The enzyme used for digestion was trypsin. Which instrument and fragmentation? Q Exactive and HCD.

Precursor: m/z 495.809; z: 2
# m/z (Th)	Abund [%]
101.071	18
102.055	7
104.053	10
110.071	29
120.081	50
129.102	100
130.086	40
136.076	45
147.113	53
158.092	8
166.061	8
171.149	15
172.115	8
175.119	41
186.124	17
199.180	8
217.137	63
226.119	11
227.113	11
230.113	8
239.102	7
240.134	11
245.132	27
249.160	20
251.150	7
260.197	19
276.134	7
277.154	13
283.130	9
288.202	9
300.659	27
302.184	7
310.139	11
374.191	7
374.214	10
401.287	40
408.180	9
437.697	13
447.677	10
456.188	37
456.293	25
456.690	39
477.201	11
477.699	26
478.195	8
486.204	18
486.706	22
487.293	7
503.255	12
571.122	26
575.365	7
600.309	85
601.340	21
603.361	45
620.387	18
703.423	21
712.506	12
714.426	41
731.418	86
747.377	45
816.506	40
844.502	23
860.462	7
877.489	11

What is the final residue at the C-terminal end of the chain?
Lysine, K.

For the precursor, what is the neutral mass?
By the relation M = (m/z − 1.00728) × 2, M is 989.603 Da.

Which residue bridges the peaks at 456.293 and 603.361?
The gap is 147.068, which matches phenylalanine (F), residue mass 147.068.

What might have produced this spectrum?
SRVIFQLK
Conf.: fairly confident
Next best: -

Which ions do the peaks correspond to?
y1 at 147.11; y2 at 260.20; b4 at 456.29; b5 at 603.36; b5^2 at 302.18; b6 at 731.42; b7 at 844.50; y1-18 at 129.10; y1-17 at 130.09; b2-17 at 227.11; a5 at 575.37; a6 at 703.42; a7 at 816.51; p-17^2 at 487.29; Q immonium at 101.07; F immonium at 120.08

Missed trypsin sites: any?
Missed cleavage count: 1; located after R2.